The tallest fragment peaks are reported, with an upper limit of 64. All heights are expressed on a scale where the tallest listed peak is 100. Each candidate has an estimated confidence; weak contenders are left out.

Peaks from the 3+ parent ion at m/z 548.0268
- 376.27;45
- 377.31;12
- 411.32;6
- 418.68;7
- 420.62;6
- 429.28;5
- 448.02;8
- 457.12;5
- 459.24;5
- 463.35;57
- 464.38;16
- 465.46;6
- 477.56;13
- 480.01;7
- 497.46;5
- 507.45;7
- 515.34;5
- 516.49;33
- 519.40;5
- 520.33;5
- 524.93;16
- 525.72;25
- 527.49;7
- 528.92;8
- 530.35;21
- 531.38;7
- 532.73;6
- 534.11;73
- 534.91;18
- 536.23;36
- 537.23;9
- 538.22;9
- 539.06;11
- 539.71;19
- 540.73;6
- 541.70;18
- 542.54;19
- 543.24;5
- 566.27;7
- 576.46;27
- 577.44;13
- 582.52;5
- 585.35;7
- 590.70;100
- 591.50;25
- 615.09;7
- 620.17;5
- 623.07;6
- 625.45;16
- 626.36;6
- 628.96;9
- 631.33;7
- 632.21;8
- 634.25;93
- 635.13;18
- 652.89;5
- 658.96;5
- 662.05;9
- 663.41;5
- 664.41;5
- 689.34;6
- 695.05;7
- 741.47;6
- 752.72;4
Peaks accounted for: 590.70 -> b9²⁺, 634.25 -> b10²⁺, 534.11 -> b8²⁺, 463.35 -> y2, 376.27 -> y1, 576.46 -> y3, 464.38 -> y2 iso1, 577.44 -> y3 iso1, 477.56 -> b7²⁺, 377.31 -> y1 iso1
Leading candidate: K[TMT6plex]VPVSVNLLSK[TMT6plex], probability 35%; alternatively [TMT6plex]-KVPVSVNLLSK[TMT6plex], probability 5%; alternatively anything else, probability 60%
Too few site-determining ions to place the modification firmly.

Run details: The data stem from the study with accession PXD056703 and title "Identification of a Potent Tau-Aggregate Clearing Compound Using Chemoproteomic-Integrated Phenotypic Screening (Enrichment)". The origin of the sample is Homo sapiens. Experimental condition: strain: SH-SY5Y; material: cell lysate; extract: streptavidin enrichment of probe-labelled proteins. Protease: trypsin. For these measurements the instrument was Orbitrap Fusion Lumos and fragmentation was done by CID. Low-resolution MS/MS; allow 0.5 m/z on fragment masses.